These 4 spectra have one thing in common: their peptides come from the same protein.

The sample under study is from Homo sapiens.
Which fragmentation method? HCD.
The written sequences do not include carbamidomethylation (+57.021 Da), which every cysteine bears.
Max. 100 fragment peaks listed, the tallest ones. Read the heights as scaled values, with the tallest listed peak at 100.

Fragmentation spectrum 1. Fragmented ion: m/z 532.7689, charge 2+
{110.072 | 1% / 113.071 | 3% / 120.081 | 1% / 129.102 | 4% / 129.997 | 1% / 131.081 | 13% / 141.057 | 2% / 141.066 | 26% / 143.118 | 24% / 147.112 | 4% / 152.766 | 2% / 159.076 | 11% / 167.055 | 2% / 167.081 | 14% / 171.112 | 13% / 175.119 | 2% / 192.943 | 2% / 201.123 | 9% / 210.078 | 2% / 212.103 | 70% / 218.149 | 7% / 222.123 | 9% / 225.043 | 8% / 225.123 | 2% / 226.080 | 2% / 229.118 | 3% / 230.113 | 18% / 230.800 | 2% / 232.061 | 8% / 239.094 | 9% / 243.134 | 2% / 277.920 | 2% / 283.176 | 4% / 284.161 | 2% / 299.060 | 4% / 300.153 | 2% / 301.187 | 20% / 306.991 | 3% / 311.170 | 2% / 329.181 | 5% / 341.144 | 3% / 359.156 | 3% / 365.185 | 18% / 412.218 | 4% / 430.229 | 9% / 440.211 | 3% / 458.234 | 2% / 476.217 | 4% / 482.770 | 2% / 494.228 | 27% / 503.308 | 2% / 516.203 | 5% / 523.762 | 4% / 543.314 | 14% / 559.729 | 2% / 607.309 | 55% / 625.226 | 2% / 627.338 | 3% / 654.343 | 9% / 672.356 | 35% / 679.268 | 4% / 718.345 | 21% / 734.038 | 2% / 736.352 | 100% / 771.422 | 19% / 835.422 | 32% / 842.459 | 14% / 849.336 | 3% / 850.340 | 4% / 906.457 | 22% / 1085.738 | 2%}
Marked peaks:
y1	147.11
y2	218.15
y3	365.19
y4	494.23
y5	607.31
y6	736.35
y7	835.42
y8	906.46
b2	159.08
b3	230.11
b4	329.18
y1-18	129.10
y2-17	201.12
y4-64	430.23
y4-18	476.22
y5-64	543.31
y6-64	672.36
y6-18	718.35
y7-64	771.42
y8-64	842.46
b2-18	141.07
b3-18	212.10
b4-18	311.17
b5-18	440.21
a2	131.08
a4	301.19
precursor-18^2	523.76
int AV-28	143.12
int AV	171.11
int EL-18	225.12
int VE	229.12
int EL	243.13
int AVE	300.15
Peptide: GTAVELEM(+15.99)AK - 99%

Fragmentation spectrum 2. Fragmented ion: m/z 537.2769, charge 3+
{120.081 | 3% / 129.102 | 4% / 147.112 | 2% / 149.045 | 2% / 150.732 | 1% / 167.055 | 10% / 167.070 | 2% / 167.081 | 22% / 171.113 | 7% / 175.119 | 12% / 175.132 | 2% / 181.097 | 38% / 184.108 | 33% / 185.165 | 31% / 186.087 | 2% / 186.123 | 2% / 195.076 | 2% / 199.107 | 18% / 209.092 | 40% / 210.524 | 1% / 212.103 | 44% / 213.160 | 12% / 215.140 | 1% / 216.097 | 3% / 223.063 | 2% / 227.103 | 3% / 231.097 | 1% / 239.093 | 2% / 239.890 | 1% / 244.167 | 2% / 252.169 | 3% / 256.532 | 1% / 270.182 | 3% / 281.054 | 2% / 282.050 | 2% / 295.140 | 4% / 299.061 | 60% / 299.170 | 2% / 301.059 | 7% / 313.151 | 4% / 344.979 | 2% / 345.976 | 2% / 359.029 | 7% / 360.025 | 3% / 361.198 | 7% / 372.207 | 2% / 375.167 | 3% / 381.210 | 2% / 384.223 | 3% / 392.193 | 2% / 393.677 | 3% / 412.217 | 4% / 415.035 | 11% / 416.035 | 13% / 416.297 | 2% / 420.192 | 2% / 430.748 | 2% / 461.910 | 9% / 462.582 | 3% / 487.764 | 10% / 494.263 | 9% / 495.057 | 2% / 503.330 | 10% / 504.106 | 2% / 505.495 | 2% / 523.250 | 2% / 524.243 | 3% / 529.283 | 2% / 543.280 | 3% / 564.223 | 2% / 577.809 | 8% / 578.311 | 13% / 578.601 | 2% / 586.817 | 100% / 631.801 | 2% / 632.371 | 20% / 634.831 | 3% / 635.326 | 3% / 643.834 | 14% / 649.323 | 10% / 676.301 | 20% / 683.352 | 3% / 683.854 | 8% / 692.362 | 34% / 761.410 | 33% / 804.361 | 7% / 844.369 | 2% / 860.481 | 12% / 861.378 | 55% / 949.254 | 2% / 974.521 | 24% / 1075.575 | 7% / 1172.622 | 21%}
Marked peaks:
y1	175.12
y3	416.30
y4	503.33
y4^2	252.17
y5	632.37
y6	761.41
y6^2	381.21
y7	860.48
y7^2	430.75
y8	974.52
y8^2	487.76
y9	1075.58
y10	1172.62
y10^2	586.82
y11^2	643.83
y12^2	692.36
y12^3	461.91
y13^3	494.26
b2	227.10
y6-18^2	372.21
y9-18^2	529.28
y10-18^2	577.81
y10-17^2	578.31
y11-18^2	634.83
y11-17^2	635.33
y12-18^2	683.35
y12-17^2	683.85
b2-18	209.09
b4-18	420.19
a2	199.11
int PN-28	184.11
int PN	212.10
int TN	216.10
int NPT-18	295.14
int NPT	313.15
int PTNV	412.22
int PNPTN	524.24
Peptide: EPPNPTNVEESLKR - 99%

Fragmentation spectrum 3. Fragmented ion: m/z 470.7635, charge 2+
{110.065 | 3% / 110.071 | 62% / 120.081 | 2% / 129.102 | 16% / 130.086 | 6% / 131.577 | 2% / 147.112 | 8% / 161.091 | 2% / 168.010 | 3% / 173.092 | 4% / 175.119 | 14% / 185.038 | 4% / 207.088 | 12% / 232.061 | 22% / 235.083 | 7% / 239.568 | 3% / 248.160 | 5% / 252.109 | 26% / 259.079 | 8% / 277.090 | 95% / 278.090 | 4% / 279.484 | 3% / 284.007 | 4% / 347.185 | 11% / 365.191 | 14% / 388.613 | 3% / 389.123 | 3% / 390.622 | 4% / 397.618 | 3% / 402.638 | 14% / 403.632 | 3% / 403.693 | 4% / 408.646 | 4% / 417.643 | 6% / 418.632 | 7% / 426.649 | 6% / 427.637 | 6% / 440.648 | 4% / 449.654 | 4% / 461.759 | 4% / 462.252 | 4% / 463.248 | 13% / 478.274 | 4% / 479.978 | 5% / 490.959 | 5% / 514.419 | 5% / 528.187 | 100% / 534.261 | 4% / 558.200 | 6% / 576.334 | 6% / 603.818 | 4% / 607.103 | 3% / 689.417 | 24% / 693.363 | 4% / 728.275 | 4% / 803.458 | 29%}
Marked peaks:
y1	147.11
y2	248.16
y4	463.25
y5	576.33
y6	689.42
y7	803.46
b2	252.11
b3	365.19
b4	478.27
b6	693.36
b6^2	347.19
y1-18	129.10
y1-17	130.09
b2-17	235.08
precursor-18^2	461.76
precursor-17^2	462.25
imm(H)	110.07
Peptide: HNLITNTK - 99%

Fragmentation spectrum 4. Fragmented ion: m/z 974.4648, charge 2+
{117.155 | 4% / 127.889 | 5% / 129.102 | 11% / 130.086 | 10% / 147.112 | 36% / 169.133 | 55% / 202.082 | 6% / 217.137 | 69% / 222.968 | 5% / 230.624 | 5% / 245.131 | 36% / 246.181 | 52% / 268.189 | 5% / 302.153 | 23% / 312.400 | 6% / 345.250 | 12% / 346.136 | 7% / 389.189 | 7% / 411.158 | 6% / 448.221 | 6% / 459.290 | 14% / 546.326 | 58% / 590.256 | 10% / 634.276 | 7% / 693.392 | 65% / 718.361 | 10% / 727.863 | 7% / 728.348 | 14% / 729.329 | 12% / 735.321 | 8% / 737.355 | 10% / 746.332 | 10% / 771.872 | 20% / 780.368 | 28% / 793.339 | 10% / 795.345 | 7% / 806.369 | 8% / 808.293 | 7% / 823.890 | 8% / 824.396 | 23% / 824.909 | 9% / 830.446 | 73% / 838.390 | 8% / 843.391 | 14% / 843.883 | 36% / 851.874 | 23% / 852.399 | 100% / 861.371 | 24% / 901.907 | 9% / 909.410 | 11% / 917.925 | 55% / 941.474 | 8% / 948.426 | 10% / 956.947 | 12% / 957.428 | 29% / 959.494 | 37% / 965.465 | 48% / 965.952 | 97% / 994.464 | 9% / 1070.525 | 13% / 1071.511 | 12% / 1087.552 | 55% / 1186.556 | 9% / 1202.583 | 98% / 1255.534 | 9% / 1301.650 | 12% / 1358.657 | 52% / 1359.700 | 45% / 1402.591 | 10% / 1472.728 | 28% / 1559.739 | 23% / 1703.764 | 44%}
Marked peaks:
y1	147.11
y2	246.18
y3	345.25
y4	459.29
y5	546.33
y6	693.39
y7	830.45
y8	959.49
y9	1087.55
y10	1202.58
y11	1301.65
y12	1358.66
y13	1472.73
y14	1559.74
y14^2	780.37
y15^2	823.89
y16^2	852.40
y17^2	917.93
b2	245.13
b3	302.15
b4	389.19
b6	590.26
b9	861.37
b12	1255.53
b13	1402.59
b16^2	851.87
y1-18	129.10
y1-17	130.09
y8-18	941.47
y9-17	1070.53
y13-18^2	727.86
y14-17^2	771.87
y16-18^2	843.39
y16-17^2	843.88
y17-17^2	909.41
b8-18	728.35
b8-17	729.33
b15-18^2	793.34
a2	217.14
precursor-18^2	965.47
precursor-17^2	965.95
int SN	202.08
int GSSN	346.14
int FSNV	448.22
Peptide: IMGSSNGVDQEHFSNVVK - 99%

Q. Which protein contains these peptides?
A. Tropomodulin-3 (TMOD3, Q9NYL9).

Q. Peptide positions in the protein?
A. HNLITNTK (141-148), IMGSSNGVDQEHFSNVVK (152-169), EPPNPTNVEESLKR (179-192), GTAVELEMAK (298-307).

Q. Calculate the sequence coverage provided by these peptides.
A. Of the 352 residues in the protein, the peptides cover 50, or 14%.